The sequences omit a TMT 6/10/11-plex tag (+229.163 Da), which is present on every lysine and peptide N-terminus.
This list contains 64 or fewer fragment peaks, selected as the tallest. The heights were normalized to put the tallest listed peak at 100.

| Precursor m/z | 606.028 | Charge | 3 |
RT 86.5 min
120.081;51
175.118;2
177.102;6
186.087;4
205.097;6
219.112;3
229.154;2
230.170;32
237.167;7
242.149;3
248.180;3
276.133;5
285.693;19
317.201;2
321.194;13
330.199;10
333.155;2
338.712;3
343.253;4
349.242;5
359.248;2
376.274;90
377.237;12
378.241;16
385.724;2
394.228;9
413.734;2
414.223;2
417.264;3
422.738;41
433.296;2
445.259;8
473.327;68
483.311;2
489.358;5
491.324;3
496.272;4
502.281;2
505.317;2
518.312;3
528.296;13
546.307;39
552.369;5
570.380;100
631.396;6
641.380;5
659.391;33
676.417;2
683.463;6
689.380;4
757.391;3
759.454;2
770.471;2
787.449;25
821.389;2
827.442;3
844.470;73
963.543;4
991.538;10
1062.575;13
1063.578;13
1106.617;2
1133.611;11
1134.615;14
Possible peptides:
  SGATLQGFAAIPPK: 99%
PTMs: only the fixed ones; Chemical formula: C78[13C]8H140N18[15N]2O22; Calculated monoisotopic mass: 1815.0660 Da; Share of listed intensity explained: 81%; Bond coverage: 12 of 13; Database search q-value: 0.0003; Taxon: Drosophila melanogaster; Precursor neutral mass: 1815.062 Da; Residues the ladder does not order: G2-A3
Peaks accounted for:
| m/z | ion |
|---|---|
| 376.274 | y1 |
| 473.327 | y2 |
| 237.167 | y2^2 |
| 570.380 | y3 |
| 285.693 | y3^2 |
| 683.463 | y4 |
| 317.201 | b1 |
| 445.259 | b3 |
| 546.307 | b4 |
| 659.391 | b5 |
| 787.449 | b6 |
| 844.470 | b7 |
| 991.538 | b8 |
| 1062.575 | b9 |
| 1133.611 | b10 |
| 359.248 | y1-NH3 |
| 552.369 | y3-H2O |
| 528.296 | b4-H2O |
| 641.380 | b5-H2O |
| 827.442 | b7-NH3 |
| 417.264 | a3 |
| 518.312 | a4 |
| 631.396 | a5 |
| 759.454 | a6 |
| 963.543 | a8 |
| 177.102 | int. GF-CO |
| 186.087 | int. QG |
| 205.097 | int. GF |
| 219.112 | int. FA |
| 242.149 | int. LQ |
| 276.133 | int. GFA |
| 333.155 | int. QGF |
| 120.081 | immonium F |
| 230.170 | intact tag |
| 1063.578 | b9 isotope |
| 1134.615 | b10 isotope |

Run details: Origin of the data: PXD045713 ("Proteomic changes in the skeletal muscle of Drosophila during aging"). Sample organism: Drosophila melanogaster. The digestion used trypsin. Which instrument and fragmentation? Orbitrap Fusion and HCD.